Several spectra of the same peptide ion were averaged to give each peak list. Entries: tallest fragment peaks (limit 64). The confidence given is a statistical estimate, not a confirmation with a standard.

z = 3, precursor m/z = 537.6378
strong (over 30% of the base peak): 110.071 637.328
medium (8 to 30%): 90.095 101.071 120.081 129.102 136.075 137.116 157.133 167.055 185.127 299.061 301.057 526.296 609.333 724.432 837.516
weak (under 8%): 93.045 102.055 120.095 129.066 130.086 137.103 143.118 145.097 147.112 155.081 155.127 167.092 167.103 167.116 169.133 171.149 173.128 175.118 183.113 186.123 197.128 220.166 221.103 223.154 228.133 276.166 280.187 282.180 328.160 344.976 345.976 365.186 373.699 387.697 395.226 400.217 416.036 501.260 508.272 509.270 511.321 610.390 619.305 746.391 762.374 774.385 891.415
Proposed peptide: R[Label:13C(6)15N(4)]VEGGQHLNVNVLR[Label:13C(6)15N(4)] (99%)
PTMs: a heavy SILAC label on R1 and a heavy SILAC label on R14 | Chemical formula: C55[13C]12H115N17[15N]8O20 | Monoisotopic mass: 1609.8916 Da | Matched intensity: 46% | Cleavages seen: 8 of 13 | From protein: Autonomous glycyl radical cofactor (grcA, P68066) | Location: 66-79 | Species: Escherichia coli | Order not fixed by the main ion series: R1-E3, N11-L13
Peak annotations: 101.071 (imm. Q) | 102.055 (imm. E) | 110.071 (imm. H) | 167.116 (y1-H2O) | 185.127 (y1) | 328.160 (internal-NVN) | 387.697 (b7²⁺) | 395.226 (b3) | 501.260 (b9²⁺) | 509.270 (b5) | 511.321 (y4) | 609.333 (a6) | 610.390 (y5) | 637.328 (b6) | 724.432 (y6) | 746.391 (a7) | 774.385 (b7) | 837.516 (y7)

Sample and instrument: The sample derives from Escherichia coli. Fragment ions were generated by HCD.